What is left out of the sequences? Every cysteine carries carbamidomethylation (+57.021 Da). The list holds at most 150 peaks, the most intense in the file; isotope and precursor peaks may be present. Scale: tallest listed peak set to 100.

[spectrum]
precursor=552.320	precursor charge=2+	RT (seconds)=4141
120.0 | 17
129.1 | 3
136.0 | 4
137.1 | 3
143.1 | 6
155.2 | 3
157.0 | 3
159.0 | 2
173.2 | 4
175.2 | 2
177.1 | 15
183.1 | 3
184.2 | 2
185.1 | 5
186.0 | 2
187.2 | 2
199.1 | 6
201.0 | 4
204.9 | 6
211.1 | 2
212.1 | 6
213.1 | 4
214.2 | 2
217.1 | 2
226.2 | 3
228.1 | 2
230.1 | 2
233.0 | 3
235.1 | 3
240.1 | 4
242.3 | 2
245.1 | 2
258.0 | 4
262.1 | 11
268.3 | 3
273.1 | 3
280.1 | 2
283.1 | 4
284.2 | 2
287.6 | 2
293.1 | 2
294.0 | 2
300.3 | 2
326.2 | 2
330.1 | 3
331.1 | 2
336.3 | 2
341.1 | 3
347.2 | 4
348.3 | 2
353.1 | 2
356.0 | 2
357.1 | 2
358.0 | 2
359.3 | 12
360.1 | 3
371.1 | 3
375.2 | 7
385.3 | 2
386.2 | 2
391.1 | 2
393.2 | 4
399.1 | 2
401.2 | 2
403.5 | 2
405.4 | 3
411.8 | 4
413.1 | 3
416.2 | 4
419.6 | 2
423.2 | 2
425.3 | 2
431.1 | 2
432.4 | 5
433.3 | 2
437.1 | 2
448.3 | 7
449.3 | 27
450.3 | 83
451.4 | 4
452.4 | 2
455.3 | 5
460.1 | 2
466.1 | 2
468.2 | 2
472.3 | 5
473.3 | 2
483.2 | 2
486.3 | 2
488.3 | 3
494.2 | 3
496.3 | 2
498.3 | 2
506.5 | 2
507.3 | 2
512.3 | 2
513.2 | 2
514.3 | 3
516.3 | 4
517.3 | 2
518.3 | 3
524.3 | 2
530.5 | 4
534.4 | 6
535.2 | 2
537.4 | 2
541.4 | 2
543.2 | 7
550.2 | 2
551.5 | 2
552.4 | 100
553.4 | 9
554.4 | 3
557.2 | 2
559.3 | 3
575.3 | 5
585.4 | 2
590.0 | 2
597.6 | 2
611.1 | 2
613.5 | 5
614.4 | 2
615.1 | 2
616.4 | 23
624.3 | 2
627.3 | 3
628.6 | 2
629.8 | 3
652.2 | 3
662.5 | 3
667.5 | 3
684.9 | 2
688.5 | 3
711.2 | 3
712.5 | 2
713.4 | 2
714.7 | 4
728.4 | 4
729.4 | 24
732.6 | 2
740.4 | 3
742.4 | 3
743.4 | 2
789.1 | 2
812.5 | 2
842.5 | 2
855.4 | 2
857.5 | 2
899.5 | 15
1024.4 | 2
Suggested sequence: GFGLLGSIFGK[Label:13C(6)15N(2)]
Confidence: high, 99%
Backbone bonds with an ion: 8 of 10
Protein's organism: Homo sapiens
Neutral mass: 1102.625 Da
Residues the ladder does not order: G1-F2, G6-S7
Interpreted peaks:
  450.3 y9++
  729.4 y7
  616.4 y6
  120.0 imm(F)
  899.5 y9
  177.1 a2
  359.3 y3
  262.1 b3
  375.2 b4
  212.1 y2
  472.3 y4
  347.2 a4
  488.3 b5
  155.2 y1
  360.1 y3 iso1
  842.5 y8
  473.3 y4 iso1

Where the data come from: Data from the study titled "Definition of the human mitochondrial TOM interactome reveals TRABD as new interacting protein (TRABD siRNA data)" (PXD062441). Sample species: Homo sapiens. Sample details: strain: HEK293 Flp-In T-REx; material: whole cell lysate; medium: SILAC DMEM high glucose with 10% dialyzed FBS; time: 72 h after siRNA transfection; silac mix: TRABD siRNA versus non-targeting siRNA. Proteins were digested with trypsin. The spectra come from Orbitrap Ascend, and fragmentation was by HCD. Expect fragment mass errors of up to 0.5 m/z.